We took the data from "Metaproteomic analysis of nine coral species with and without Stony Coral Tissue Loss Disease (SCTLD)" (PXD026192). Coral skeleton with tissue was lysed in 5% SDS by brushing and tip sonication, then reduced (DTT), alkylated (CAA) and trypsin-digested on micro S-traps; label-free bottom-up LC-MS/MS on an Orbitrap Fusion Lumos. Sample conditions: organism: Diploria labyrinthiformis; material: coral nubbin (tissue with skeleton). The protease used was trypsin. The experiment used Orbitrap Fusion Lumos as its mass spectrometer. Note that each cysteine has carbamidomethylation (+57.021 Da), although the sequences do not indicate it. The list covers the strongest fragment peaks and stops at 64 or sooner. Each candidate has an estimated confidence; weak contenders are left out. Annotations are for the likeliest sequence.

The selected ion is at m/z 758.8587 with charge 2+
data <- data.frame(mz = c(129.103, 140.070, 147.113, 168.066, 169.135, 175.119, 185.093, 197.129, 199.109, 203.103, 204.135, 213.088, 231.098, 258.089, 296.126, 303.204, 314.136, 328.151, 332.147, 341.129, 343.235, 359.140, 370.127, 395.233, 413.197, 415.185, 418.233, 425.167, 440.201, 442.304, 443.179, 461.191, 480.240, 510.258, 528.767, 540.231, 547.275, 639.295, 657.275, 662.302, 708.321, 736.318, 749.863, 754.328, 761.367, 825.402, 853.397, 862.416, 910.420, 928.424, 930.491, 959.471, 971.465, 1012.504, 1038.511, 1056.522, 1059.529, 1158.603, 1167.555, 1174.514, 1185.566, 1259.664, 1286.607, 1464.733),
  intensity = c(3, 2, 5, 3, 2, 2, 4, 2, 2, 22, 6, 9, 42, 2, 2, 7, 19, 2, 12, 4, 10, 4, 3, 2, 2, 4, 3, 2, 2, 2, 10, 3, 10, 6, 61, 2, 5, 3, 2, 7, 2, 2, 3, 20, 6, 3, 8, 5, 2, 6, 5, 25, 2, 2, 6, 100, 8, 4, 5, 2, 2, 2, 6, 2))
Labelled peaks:
y1+	147.11
y2+	204.14
y3+	303.20
y4+	418.23
y5+	547.28
y6+	662.30
y7+	761.37
y8+	862.42
y9+	959.47
y9++	480.24
y10+	1056.52
y10++	528.77
y11+	1185.57
y12+	1286.61
b2+	231.10
b3+	332.15
b4+	461.19
y1-H2O+	129.10
y10-H2O+	1038.51
y11-H2O+	1167.56
b2-H2O+	213.09
b3-H2O+	314.14
b4-H2O+	443.18
b5-H2O+	540.23
a2+	203.10
internal PT	199.11
internal TEP	328.15
internal PPTV	395.23
internal PPTVD	510.26
internal PTVDED	657.28
ID: TETEPPTVDEDVGK, 99%
Modified residues: none
Elemental formula: C63H101N15O28
Monoisotopic mass: 1515.6940 Da
Precursor error: +5.8 ppm
Explained intensity: 76%
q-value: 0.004